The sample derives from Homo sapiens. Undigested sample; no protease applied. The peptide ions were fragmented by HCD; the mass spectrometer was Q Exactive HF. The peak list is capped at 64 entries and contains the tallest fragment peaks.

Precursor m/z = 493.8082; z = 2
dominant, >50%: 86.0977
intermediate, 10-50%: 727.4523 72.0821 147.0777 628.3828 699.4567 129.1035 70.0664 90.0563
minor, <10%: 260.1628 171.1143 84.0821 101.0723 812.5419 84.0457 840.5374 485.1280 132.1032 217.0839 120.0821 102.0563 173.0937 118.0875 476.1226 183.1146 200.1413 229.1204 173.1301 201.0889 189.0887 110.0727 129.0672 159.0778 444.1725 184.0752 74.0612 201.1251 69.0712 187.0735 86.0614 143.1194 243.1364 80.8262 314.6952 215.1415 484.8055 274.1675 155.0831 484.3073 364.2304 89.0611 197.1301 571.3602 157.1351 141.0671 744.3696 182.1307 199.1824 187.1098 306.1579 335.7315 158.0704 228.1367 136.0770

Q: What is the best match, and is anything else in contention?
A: RLTSLGVIGA
Match probability: 0.99

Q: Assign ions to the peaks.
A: {"Imm-L/I": 86.0977, "b7": 727.4523, "Imm-V": 72.0821, "y2": 147.0777, "b6": 628.3828, "a7": 699.4567, "y1": 90.0563, "y3": 260.1628, "internal LG": 171.1143, "a8": 812.5419, "b8": 840.5374, "internal SL-H2O": 183.1146, "internal SL-CO": 173.1301, "internal TS": 189.0887, "y2-H2O": 129.0672, "Imm-T": 74.0612, "internal SL": 201.1251, "internal LG-CO": 143.1194, "b6^2": 314.6952, "internal LT": 215.1415, "p-H2O^2": 484.8055, "b7^2": 364.2304, "internal LT-H2O": 197.1301, "b5": 571.3602}

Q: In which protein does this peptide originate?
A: CCR4-NOT transcription complex subunit 9 (CNOT9, Q92600), residues 136 to 145.